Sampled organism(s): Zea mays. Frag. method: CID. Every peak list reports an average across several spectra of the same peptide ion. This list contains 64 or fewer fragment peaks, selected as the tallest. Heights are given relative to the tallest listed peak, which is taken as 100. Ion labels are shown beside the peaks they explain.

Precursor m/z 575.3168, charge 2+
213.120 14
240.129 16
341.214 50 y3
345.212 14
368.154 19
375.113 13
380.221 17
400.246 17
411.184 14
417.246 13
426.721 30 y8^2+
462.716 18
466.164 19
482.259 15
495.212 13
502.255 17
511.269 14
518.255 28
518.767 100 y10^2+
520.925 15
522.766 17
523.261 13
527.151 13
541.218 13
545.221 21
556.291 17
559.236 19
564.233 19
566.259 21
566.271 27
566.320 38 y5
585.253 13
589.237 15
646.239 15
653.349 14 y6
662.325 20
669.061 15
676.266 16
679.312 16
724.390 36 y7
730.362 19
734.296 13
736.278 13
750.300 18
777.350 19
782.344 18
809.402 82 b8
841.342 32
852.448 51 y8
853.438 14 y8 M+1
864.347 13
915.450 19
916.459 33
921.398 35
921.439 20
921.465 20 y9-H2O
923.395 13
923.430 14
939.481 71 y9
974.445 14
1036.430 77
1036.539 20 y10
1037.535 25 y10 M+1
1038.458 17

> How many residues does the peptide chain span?
11 residues.

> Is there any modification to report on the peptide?
No, none to report.

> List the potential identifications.
IPSQASPQPPK
Conf.: almost certain

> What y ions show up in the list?
y3, y5, y6, y7, y8, y9 and y10.

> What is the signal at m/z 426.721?
That peak, m/z 426.721, is y8^2+: the last 8 residues (QASPQPPK), charge 2+.

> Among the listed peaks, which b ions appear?
b8.